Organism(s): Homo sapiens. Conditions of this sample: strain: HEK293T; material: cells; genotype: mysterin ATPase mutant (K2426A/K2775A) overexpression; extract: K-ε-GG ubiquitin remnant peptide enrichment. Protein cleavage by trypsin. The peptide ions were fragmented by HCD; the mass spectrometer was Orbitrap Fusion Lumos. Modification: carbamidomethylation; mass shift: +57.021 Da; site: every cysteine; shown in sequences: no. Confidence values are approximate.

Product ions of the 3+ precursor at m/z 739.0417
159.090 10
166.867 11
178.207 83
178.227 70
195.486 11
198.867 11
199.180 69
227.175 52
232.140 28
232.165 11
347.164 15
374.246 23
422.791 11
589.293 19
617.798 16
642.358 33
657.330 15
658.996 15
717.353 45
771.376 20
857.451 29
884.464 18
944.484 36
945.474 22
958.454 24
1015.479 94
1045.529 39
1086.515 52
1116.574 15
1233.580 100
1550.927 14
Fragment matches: 642.358 -> y5, 857.451 -> y8 +GGT, 944.484 -> y9 +S, 1045.529 -> y10 +T, 1116.574 -> y11 +A, 771.376 -> b6, 884.464 -> b7 +I, 657.330 -> y13-H2O²⁺, 159.090 -> Imm-W
Best hit: K[GG]EAAWAITNATSGGTPEQIR
Probability: 90%
Molecular formula: C94H151N29O33
Precursor error: +0.2 ppm
Matched intensity: 21%
Bonds covered: 7 of 19
Measured neutral mass: 2214.103 Da